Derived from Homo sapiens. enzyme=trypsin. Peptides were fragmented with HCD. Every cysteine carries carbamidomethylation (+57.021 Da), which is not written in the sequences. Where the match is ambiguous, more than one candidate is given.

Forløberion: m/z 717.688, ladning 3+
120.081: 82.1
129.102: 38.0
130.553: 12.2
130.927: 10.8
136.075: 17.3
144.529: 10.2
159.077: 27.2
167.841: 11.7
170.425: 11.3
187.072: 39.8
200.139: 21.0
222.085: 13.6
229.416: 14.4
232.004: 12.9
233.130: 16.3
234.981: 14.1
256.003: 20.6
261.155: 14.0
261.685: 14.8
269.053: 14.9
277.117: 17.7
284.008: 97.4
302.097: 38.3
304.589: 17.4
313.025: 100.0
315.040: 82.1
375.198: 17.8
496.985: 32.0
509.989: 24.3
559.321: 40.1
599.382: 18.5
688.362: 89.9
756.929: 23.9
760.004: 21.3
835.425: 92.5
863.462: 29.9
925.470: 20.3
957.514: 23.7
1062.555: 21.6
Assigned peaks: 120.081 [immonium F], 129.102 [y1-H2O], 159.077 [a2], 187.072 [b2], 261.155 [y2], 302.097 [b3], 375.198 [y3], 559.321 [y5], 688.362 [y6], 835.425 [y7], 1062.555 [y9]
Match: GEDGEMVKLENLFEALNNK selected as M+1
Confidence: probable, 90%
Modified residues: none
Formula: C92H148N24O33S
Cleavages seen: 8 of 18
Organism: Homo sapiens
Order not fixed by the main ion series: G1-E2, G4-E10, N11-L12, A15-L16, N18-K19